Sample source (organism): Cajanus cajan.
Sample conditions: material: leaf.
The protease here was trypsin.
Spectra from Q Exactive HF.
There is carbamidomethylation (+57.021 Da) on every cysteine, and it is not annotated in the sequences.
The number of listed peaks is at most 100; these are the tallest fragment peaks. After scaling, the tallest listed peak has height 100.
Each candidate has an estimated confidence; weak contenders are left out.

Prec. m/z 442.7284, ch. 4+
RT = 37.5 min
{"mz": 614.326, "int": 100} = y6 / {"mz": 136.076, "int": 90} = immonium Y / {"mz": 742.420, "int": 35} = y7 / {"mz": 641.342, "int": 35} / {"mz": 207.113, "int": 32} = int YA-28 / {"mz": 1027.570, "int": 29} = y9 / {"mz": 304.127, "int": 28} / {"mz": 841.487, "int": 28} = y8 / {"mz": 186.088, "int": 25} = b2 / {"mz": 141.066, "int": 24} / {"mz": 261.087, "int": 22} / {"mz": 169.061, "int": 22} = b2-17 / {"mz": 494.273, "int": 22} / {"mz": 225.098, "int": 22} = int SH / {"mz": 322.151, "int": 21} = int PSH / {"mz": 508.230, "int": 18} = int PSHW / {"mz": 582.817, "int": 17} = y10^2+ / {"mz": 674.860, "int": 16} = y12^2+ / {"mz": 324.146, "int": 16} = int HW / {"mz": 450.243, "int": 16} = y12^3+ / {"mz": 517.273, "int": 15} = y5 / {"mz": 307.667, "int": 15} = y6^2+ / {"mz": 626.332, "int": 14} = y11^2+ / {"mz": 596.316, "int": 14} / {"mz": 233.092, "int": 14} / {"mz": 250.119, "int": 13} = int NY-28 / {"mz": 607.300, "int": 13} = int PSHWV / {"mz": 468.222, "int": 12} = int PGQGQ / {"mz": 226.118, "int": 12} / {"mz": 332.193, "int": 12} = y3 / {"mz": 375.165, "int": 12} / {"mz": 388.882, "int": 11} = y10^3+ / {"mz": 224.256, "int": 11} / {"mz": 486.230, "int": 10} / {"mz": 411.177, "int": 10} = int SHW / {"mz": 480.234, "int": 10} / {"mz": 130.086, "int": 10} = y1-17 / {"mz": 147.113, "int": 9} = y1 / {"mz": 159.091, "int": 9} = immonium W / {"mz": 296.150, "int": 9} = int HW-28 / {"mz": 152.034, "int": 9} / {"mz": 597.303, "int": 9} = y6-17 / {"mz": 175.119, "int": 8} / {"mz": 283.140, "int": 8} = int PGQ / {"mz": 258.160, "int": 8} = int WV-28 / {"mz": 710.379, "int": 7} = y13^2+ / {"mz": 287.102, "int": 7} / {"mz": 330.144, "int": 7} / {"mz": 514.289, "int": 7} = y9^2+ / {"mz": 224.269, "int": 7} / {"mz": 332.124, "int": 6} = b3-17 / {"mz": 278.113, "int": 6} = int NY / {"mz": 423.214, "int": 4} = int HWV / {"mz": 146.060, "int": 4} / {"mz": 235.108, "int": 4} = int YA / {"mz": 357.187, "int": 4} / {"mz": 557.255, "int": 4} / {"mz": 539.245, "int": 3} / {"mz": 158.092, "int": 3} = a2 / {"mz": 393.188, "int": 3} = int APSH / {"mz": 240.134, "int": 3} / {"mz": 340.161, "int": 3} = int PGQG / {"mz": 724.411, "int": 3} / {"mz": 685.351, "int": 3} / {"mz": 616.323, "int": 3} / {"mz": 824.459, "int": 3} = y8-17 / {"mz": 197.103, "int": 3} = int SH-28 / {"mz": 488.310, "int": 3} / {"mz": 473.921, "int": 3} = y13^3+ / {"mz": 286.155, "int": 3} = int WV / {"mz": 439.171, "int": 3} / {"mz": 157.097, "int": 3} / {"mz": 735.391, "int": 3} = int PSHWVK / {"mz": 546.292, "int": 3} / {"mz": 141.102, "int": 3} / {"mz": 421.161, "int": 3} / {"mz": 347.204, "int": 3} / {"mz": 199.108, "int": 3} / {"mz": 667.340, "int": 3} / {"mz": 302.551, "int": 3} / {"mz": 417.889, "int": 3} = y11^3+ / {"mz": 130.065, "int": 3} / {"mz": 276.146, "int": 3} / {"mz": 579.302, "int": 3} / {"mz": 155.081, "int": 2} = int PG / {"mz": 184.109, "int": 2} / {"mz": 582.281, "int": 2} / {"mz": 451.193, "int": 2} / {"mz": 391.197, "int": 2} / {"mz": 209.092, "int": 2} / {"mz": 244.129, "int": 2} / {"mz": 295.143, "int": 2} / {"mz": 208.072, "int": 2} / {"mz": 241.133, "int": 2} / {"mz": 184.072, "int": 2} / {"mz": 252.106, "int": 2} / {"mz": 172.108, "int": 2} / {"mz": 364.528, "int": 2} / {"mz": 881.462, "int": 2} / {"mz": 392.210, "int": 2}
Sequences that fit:
* ANYAPSHWVKPGQGQK, 99%
Calculated monoisotopic mass: 1766.8853 Da
Mass error: -0.4 ppm
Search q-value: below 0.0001
Residues the ladder does not order: A1-N2, G12-Q13, G14-Q15